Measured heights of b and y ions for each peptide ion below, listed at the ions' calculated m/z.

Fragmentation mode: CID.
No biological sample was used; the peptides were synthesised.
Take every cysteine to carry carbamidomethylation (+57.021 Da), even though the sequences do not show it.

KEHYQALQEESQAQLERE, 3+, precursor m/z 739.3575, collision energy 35
```
217.106=1 y3++
258.145=5 b2
273.648=1 y4++
304.162=25 y2
337.677=3 y5++
343.666=1 b5++
373.196=1 y6++
379.185=4 b6++
395.204=7 b3
433.204=38 y3
435.727=13 b7++
437.225=5 y7++
480.741=6 y8++
499.756=27 b8++
545.262=8 y9++
546.288=53 y4
558.267=10 b4
564.278=33 b9++
609.784=9 y10++
628.799=51 b10++
672.315=44 b11++
673.813=21 y11++
674.347=72 y5
686.326=14 b5
730.355=84 y12++
745.384=47 y6
757.363=17 b6
765.873=4 y13++
771.863=100 b13++
829.903=8 y14++
835.892=89 b14++
870.447=24 b7
873.442=21 y7
892.434=83 b15++
911.434=9 y15++
956.955=93 b16++
960.474=42 y8
979.964=9 y16++
998.505=12 b8
1035.006=10 b17++
1044.485=6 y17++
1089.517=17 y9
1127.548=6 b9
1218.560=13 y10
1256.591=5 b10
1343.623=1 b11
1346.618=3 y11
1459.702=1 y12
1471.681=1 b12
1530.740=1 y13
1542.718=1 b13
```

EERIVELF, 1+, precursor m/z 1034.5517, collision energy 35
```
415.194=10 b3
507.281=1 y4
528.278=8 b4
627.346=17 b5
756.389=64 b6
776.466=58 y6
869.473=48 b7
905.509=100 y7
```

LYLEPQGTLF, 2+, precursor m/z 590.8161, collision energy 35
```
166.086=1 y1
277.155=6 b2
279.170=6 y2
380.218=2 y3
390.239=6 b3
437.239=4 y4
519.281=75 b4
565.298=3 y5
616.334=1 b5
662.351=100 y6
744.393=7 b6
791.393=7 y7
801.414=2 b7
902.462=8 b8
904.477=1 y8
1015.546=16 b9
1067.541=1 y9
```

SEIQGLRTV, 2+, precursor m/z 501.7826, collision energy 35
```
217.082=39 b2
219.134=20 y2
330.166=30 b3
337.203=3 y6++
375.235=54 y3
392.719=6 b7++
393.745=71 y7++
443.243=100 b8++
458.225=31 b4
458.267=31 y8++
488.319=15 y4
515.246=5 b5
545.341=87 y5
628.330=26 b6
673.399=65 y6
784.431=39 b7
786.483=35 y7
885.479=16 b8
915.526=1 y8
```

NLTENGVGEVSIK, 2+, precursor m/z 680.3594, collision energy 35
```
228.134=27 b2
260.197=6 y2
329.182=100 b3
347.229=25 y3
366.219=29 y7++
394.729=1 y8++
446.297=23 y4
458.225=6 b4
516.272=8 y10++
566.796=27 y11++
572.267=24 b5
575.340=11 y5
623.338=20 y12++
629.289=10 b6
632.361=62 y6
728.357=9 b7
731.430=10 y7
785.379=12 b8
788.451=33 y8
902.494=45 y9
914.421=9 b9
1013.490=32 b10
1031.537=36 y10
1100.522=8 b11
1132.584=74 y11
1213.606=19 b12
1245.668=1 y12
```

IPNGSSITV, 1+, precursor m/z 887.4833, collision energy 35
```
325.187=7 b3
332.218=1 y3
382.208=5 b4
419.250=1 y4
469.241=15 b5
506.282=2 y5
556.273=51 b6
563.304=2 y6
669.357=89 b7
677.346=7 y7
770.404=100 b8
774.399=68 y8
```

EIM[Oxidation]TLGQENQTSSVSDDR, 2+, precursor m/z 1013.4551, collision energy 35
```
290.146=3 y2
390.169=2 b3
405.173=2 y3
491.217=2 b4
492.205=41 y4
591.273=11 y5
604.301=8 b5
619.268=2 y11++
661.323=4 b6
678.305=30 y6
765.337=40 y7
789.381=4 b7
818.874=5 y15++
866.385=45 y8
892.392=21 y16++
918.424=9 b8
948.934=1 y17++
994.444=16 y9
1032.467=4 b9
1108.487=38 y10
1160.525=12 b10
1237.529=29 y11
1261.573=10 b11
1348.605=12 b12
1365.588=11 y12
1422.609=100 y13
1435.637=4 b13
1534.705=23 b14
1535.693=13 y14
1636.741=11 y15
1783.776=1 y16
1851.791=2 b17
```